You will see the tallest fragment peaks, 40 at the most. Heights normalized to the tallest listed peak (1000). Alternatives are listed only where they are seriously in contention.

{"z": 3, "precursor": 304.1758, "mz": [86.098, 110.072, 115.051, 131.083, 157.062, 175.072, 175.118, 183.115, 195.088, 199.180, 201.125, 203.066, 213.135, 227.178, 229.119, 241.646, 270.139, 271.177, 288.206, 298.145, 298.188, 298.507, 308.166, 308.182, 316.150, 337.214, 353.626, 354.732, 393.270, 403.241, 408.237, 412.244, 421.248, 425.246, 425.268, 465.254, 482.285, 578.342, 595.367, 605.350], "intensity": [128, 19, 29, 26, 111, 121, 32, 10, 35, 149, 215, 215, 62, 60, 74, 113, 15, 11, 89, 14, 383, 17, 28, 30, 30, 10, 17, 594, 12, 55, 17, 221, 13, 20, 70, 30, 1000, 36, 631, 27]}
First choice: SDILGHLR - very strong
Modifications: none
Elemental formula: C39H67N13O12
Mass error: +2.6 ppm
Bonds covered: 7 of 7
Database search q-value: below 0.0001
Peak identities: imm L/I = 86.098 | imm H = 110.072 | a2 = 175.072 | y1 = 175.118 | int(GH) = 195.088 | int(IL-CO) = 199.180 | int(DI-CO) = 201.125 | b2 = 203.066 | y3²⁺ = 213.135 | int(IL) = 227.178 | int(DI) = 229.119 | y4²⁺ = 241.646 | y2-NH3 = 271.177 | y2 = 288.206 | b3-H2O = 298.145 | y5²⁺ = 298.188 | b3 = 316.150 | y6²⁺ = 354.732 | y7-H2O²⁺ = 403.241 | y3-NH3 = 408.237 | y7²⁺ = 412.244 | y3 = 425.268 | y4-NH3 = 465.254 | y4 = 482.285 | y5-NH3 = 578.342 | y5 = 595.367

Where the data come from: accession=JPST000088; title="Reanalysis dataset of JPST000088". organism=Homo sapiens. The proteins were cleaved with trypsin. The instrument used was TripleTOF 5600.